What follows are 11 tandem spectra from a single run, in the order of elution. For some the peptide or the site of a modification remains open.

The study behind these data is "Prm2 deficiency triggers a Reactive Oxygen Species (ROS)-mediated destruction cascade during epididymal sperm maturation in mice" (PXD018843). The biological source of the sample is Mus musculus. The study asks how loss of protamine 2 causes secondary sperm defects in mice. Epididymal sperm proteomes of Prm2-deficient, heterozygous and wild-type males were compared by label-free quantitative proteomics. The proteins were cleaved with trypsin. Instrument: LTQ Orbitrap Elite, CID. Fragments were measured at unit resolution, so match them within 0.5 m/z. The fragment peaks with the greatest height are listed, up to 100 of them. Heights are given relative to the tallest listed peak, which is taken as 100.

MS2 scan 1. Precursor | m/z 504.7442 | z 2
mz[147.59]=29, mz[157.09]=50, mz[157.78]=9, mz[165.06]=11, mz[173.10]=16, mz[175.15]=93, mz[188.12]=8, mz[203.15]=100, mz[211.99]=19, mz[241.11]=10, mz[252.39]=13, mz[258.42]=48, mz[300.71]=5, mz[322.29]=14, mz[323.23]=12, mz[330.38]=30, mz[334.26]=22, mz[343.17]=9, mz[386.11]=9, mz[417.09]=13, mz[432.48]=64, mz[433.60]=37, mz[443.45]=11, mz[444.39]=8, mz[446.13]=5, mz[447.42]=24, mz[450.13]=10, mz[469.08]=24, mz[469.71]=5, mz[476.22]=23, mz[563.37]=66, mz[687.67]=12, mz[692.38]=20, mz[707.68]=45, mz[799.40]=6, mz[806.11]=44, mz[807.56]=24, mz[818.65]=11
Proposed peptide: TTNELQM[+15.9949]R
Match probability: 0.99
Annotation:
ion	m/z
y1-H2O	157.09
y1 or a2	175.15
b2	203.15
y2	322.29
b4	446.13
y3	450.13
y4	563.37
y5	692.38

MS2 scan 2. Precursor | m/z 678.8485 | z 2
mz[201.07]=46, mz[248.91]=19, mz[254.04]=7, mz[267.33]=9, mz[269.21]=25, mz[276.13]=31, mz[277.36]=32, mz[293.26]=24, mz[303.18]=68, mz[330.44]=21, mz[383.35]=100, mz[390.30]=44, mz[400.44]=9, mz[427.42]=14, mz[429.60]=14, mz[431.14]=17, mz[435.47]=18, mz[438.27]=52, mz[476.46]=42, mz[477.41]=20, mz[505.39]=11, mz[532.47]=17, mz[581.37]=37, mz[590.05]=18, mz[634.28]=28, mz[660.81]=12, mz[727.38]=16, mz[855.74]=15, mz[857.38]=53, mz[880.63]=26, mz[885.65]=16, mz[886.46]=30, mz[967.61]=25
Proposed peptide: SIEAASAHISSGAR
Match probability: 0.99
Annotation:
ion	m/z
b2	201.07
y3	303.18
b3	330.44
b4-H2O	383.35
y4	390.30
y11-H2O++	505.39
y7	727.38
b9	880.63
y9	885.65
b10	967.61

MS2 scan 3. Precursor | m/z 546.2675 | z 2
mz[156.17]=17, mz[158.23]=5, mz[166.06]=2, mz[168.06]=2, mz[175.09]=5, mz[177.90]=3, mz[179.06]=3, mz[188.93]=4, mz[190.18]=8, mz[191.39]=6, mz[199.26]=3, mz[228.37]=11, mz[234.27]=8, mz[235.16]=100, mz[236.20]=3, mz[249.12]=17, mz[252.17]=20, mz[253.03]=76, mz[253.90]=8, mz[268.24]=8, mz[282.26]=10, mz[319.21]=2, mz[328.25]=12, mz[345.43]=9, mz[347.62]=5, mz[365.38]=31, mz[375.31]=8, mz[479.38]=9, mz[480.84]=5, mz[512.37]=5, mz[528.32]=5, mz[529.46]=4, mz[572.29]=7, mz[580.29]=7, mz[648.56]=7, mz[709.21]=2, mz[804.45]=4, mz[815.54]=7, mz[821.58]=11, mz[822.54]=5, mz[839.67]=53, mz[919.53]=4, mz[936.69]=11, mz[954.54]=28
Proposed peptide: HNLFTPEPH
Match probability: 0.99
Annotation:
ion	m/z
y1	156.17
b2-H2O	234.27
y2-H2O or b2-NH3	235.16
b2	252.17
y2	253.03
b3	365.38
y4	479.38
b4	512.37
y5	580.29
b7-H2O	821.58
b7	839.67
b8-NH3	919.53
b8	936.69
y8	954.54

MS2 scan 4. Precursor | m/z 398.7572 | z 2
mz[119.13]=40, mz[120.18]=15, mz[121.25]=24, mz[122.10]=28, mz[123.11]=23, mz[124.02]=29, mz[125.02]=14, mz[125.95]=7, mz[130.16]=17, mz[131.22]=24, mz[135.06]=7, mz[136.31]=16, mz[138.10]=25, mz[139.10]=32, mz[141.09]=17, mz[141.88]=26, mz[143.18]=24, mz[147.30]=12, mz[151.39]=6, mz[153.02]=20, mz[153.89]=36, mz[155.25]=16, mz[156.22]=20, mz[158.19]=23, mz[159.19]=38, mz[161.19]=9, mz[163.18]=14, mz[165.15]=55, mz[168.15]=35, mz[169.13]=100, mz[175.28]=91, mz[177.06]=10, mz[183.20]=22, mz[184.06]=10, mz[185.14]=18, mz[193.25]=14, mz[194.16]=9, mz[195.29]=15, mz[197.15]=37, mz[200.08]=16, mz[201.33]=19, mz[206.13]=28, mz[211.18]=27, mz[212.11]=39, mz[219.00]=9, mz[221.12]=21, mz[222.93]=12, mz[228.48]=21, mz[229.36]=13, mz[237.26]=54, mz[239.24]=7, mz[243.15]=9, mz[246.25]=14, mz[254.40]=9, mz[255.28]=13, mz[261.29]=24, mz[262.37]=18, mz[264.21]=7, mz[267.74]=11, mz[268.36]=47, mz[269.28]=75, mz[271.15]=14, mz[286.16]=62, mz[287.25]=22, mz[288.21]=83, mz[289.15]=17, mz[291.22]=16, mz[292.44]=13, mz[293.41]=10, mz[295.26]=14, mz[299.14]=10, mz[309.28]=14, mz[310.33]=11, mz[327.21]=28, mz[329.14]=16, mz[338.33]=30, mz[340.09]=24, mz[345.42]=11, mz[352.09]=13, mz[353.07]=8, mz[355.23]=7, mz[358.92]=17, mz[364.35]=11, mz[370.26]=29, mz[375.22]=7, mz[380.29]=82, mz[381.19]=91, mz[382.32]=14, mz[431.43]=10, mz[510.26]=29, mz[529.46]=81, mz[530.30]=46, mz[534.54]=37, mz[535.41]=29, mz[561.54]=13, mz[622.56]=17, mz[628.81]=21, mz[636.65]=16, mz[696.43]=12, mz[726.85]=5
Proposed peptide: GIPLQLR
Match probability: 0.35
Next best: LPGLQLR (0.20); other (0.45)
Different peptides fit this precursor.
Annotation for the first candidate:
ion	m/z
a2	143.18
y1	175.28
b3	268.36
y2	288.21
b4	381.19
b4 isotope	382.32
y4	529.46
b6	622.56

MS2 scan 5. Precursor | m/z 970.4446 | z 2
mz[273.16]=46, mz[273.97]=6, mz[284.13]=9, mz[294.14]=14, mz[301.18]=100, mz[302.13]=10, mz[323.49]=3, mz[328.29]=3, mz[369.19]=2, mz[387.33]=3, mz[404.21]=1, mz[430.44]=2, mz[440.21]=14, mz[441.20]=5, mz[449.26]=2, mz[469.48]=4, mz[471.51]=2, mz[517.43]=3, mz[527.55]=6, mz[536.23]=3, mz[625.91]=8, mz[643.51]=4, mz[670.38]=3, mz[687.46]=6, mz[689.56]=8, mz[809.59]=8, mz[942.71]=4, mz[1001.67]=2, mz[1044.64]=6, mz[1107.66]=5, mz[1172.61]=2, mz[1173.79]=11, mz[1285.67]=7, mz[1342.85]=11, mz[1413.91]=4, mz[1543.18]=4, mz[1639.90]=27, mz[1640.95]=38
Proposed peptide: HYPEAGIQYSSTTTGDGR
Match probability: 0.99
Annotation:
ion	m/z
a2	273.16
b2	301.18
y4-NH3	387.33
y4	404.21
b4	527.55
y12++	643.51
y7-H2O	689.56
y10	1044.64
y11	1172.61
y12	1285.67
y13	1342.85
y14	1413.91
y16	1639.90

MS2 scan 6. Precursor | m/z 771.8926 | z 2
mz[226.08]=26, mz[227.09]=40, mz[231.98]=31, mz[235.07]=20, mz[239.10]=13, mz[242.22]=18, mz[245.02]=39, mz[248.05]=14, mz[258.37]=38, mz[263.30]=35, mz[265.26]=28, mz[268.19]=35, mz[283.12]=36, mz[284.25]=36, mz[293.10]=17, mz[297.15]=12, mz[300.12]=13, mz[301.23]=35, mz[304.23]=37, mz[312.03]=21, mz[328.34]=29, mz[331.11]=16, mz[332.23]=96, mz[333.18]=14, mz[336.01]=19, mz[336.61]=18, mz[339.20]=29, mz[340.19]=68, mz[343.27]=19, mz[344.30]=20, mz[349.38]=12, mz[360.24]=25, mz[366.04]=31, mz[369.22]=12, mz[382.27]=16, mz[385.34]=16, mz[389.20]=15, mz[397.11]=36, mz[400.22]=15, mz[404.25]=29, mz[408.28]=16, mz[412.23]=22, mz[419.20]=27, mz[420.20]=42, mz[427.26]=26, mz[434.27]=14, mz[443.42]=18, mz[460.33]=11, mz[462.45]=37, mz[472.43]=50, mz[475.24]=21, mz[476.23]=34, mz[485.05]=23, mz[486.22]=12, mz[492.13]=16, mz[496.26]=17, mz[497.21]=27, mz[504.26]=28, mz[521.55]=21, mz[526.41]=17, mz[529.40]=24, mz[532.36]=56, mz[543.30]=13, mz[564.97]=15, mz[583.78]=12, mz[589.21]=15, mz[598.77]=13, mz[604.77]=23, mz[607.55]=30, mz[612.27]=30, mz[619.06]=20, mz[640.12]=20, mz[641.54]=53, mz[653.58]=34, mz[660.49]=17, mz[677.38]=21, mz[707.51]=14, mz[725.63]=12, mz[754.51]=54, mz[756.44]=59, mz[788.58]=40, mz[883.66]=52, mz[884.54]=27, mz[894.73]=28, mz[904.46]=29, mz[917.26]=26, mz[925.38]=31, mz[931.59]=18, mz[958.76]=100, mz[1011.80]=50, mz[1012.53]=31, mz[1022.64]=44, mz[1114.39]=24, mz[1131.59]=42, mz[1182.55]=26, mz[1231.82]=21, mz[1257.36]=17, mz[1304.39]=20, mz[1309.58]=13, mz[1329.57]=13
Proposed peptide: NVSGYPHQKPVM[+15.9949]GL
Match probability: 0.99
Annotation:
ion	m/z
b3	301.23
b4-H2O	340.19
b5-NH3	504.26
y5	532.36
y6	660.49
y7	788.58
y9	1022.64

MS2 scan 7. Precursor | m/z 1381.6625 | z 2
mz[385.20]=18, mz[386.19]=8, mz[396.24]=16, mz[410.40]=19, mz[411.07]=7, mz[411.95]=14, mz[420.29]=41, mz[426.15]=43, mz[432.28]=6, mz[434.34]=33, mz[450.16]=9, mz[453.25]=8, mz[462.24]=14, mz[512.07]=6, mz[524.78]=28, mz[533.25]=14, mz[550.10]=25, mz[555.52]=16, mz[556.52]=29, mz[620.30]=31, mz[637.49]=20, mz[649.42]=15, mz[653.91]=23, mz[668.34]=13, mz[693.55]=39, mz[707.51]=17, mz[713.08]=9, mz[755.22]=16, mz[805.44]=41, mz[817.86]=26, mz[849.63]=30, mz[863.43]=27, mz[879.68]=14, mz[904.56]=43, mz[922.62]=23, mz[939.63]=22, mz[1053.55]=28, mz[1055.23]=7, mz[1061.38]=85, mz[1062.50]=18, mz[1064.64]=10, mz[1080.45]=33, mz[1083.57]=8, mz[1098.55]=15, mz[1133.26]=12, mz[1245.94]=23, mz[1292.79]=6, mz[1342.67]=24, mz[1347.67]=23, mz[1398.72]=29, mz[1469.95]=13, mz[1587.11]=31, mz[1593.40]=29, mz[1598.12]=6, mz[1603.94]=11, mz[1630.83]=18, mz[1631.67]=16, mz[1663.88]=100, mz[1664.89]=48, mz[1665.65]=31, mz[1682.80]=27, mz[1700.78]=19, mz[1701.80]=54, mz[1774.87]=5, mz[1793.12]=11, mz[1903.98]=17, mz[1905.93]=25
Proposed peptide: ASSAPLQGEQEPPAHEAPDTQVTSASR isolated at M+1
Match probability: 0.90
Annotation:
ion	m/z
b5-H2O	396.24
y4	420.29
y6	620.30
b7-H2O	637.49
y8	849.63
y10	1061.38
y10 isotope	1062.50
b11-H2O	1080.45
b11	1098.55
b13	1292.79
y13	1398.72
y14	1469.95
y16	1663.88
y16 isotope	1664.89
b17-H2O	1682.80
b17	1700.78
y17-H2O	1774.87
y17	1793.12
y18-NH3	1903.98

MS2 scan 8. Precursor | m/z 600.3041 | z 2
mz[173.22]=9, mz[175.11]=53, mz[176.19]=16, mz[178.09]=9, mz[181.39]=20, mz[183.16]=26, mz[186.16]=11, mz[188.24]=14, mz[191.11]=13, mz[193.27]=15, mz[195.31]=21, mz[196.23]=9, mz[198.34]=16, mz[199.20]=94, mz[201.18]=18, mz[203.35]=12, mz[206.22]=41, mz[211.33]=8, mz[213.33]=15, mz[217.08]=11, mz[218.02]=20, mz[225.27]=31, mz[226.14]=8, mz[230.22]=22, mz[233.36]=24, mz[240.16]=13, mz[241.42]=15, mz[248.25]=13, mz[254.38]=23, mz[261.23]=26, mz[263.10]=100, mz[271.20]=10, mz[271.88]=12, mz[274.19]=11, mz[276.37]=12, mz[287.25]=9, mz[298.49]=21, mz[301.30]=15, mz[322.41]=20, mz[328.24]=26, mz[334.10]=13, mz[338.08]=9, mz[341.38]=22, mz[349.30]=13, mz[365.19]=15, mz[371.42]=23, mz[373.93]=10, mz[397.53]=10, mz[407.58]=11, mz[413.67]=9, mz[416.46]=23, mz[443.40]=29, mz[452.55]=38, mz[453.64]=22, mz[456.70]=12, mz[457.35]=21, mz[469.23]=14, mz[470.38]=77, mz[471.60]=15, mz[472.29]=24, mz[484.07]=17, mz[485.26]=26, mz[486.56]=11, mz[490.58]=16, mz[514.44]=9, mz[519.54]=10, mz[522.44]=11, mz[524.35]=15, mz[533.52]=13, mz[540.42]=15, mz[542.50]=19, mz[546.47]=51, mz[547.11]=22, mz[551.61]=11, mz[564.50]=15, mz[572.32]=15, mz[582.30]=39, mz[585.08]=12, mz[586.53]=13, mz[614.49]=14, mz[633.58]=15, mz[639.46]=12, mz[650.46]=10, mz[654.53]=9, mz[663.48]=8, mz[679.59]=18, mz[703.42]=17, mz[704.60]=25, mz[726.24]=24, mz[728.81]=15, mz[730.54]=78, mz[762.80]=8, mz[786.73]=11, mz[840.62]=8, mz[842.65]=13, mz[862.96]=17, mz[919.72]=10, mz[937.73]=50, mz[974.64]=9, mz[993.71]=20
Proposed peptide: VVVTAPSPDAPM[+15.9949]
Match probability: 0.99
Annotation:
ion	m/z
b2	199.20
y2	263.10
b3	298.49
y3	334.10
a4	371.42
b5-H2O	452.55
b5	470.38
y5	546.47
y6	633.58
b7	654.53
y7	730.54
b10-H2O	919.72
b10	937.73

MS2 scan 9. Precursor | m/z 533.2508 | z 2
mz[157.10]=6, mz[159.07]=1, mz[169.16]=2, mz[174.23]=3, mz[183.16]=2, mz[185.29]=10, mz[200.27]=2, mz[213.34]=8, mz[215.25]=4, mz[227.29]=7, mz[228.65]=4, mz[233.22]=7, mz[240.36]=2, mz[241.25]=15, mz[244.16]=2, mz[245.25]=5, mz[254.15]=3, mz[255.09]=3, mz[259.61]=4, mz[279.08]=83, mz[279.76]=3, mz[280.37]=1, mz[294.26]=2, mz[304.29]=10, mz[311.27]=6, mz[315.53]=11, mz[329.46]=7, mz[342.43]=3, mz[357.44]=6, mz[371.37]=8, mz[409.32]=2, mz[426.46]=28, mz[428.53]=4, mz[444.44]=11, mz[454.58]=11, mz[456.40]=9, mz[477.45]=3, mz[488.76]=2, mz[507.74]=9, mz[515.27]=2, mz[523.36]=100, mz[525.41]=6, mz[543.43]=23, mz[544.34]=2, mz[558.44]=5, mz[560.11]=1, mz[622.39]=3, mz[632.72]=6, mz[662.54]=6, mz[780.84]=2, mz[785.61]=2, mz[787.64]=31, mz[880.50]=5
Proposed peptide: VTGADVPM[+15.9949]PY
Match probability: 0.99
Annotation:
ion	m/z
b3-H2O	240.36
y2	279.08
b4-H2O	311.27
b4	329.46
y3	426.46
b5	444.44
y4	523.36
b6-H2O	525.41
b6	543.43
b6 isotope	544.34
b8	787.64

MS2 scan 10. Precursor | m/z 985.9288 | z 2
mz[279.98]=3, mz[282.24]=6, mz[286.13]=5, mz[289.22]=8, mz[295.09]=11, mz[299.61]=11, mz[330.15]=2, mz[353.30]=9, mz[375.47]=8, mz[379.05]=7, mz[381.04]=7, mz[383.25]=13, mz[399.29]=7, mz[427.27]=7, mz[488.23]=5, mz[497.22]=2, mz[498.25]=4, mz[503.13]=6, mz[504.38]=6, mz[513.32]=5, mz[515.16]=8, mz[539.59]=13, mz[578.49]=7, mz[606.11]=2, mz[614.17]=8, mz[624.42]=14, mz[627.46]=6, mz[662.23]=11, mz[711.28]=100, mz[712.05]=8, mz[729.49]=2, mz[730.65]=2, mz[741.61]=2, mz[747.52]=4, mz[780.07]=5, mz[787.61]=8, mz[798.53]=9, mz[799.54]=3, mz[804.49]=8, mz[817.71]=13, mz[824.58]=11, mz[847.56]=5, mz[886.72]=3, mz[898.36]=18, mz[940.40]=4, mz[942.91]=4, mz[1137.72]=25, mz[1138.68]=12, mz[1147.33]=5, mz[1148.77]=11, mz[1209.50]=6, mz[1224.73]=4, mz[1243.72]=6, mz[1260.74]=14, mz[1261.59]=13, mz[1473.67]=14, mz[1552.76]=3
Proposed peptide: DSTSLDQSPTDIPVHEDD
Match probability: 0.90
Annotation:
ion	m/z
b3-H2O	286.13
y4-H2O	497.22
y4-NH3	498.25
b5	504.38
y4	515.16
y5	614.17
y6	711.28
b7-H2O	729.49
b7	747.52
y7	824.58
y10	1137.72
y10 isotope	1138.68
y11	1224.73
b12-NH3	1243.72
b12	1260.74
b12 isotope	1261.59

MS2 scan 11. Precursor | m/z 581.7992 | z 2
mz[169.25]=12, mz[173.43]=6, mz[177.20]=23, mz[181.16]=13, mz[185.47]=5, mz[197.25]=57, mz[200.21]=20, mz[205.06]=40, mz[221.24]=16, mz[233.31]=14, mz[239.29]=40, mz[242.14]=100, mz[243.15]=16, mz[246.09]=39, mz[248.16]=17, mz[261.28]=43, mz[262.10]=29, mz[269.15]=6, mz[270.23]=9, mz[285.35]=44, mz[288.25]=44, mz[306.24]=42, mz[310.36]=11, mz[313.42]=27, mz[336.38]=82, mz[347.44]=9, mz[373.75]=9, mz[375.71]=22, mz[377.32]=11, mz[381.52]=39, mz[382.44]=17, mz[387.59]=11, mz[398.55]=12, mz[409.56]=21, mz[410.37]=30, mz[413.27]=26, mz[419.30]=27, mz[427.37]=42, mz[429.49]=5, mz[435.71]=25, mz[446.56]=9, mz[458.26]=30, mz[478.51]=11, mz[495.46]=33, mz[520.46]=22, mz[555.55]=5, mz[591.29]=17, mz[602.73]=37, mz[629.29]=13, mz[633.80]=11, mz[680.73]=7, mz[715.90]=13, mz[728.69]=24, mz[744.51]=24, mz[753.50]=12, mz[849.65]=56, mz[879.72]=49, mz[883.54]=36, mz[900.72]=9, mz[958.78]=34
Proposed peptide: FGTITAHVPYG
Match probability: 0.98
Annotation:
ion	m/z
a2	177.20
b2	205.06
y2-H2O	221.24
y2	239.29
b3-H2O	288.25
b3	306.24
y3	336.38
b4	419.30
y8++	429.49
b5	520.46
b6	591.29
b7	728.69
y7	744.51
y9	958.78